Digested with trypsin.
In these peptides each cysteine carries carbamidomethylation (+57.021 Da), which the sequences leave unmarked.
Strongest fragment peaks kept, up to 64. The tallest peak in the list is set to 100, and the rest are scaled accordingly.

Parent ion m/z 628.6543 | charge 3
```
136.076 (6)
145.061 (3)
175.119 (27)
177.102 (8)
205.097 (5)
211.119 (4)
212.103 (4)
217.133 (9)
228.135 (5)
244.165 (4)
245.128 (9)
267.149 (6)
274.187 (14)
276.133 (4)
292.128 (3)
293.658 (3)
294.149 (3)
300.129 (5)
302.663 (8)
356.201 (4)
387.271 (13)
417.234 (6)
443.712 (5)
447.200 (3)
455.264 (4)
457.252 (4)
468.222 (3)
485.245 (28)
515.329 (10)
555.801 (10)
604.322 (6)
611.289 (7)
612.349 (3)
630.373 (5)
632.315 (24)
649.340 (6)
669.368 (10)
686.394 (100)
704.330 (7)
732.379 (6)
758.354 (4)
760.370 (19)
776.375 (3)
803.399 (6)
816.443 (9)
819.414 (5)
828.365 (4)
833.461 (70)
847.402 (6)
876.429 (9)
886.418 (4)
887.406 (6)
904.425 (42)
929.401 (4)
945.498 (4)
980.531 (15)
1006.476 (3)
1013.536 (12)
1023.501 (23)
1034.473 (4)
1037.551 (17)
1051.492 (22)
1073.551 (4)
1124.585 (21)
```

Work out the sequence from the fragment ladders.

Precursor m/z = 628.6543, charge = 3+, neutral mass = 1882.941 Da.

Here is the y series, read from the C-terminus and starting from water plus a proton (19.018):
y1 175.119: +156.101 = R
y2 274.187: +99.068 = V
y3 387.271: +113.084 = L/I
y4 515.329: +128.058 = Q
y6 686.394: +171.065 = a gap, perhaps G + N
y7 833.461: +147.067 = F
y8 980.531: +147.070 = F
y9 1037.551: +57.020 = G
y10 1124.585: +87.034 = S
The whole peptide (MH+) lies 759.36 above the last y ion, matching an open gap

b series read N-terminus first; origin at a proton (1.007):
b 356.201: +355.194 = an open gap
b 485.245: +129.044 = E
b 632.315: +147.070 = F
b 760.370: +128.055 = Q
b 847.402: +87.032 = S
b 904.425: +57.023 = G
b 1051.492: +147.067 = F

What the steps support is (355.194 Da)EFQSGFF(171.065 Da)QLVR; they leave the rest open. L = Leu or Ile.

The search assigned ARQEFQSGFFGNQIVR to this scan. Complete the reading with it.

ARQ weighs 355.197, for the gap of 355.194.
GN weighs 171.064, for the gap of 171.065.
Its calculated mass is 1882.944 Da, and the precursor gives 1882.941.

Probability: 99%
Fragment annotation: 175.119: y1+ | 274.187: y2+ | 387.271: y3+ | 515.329: y4+ | 686.394: y6+ | 833.461: y7+ | 417.234: y7++ | 980.531: y8+ | 1037.551: y9+ | 1124.585: y10+ | 356.201: b3+ | 485.245: b4+ | 632.315: b5+ | 760.370: b6+ | 847.402: b7+ | 904.425: b8+ | 1051.492: b9+ | 612.349: y5-NH3+ | 669.368: y6-NH3+ | 816.443: y7-NH3+ | 211.119: b2-NH3+ | 468.222: b4-NH3+ | 886.418: b8-H2O+ | 887.406: b8-NH3+ | 443.712: b8-H2O++ | 1034.473: b9-NH3+ | 457.252: a4+ | 604.322: a5+ | 732.379: a6+ | 819.414: a7+ | 876.429: a8+ | 1023.501: a9+ | 145.061: internal SG | 177.102: internal GF-CO | 205.097: internal GF | 276.133: internal FQ | 292.128: internal SGF | 300.129: internal GNQ | 447.200: internal FGNQ | 455.264: internal NQIV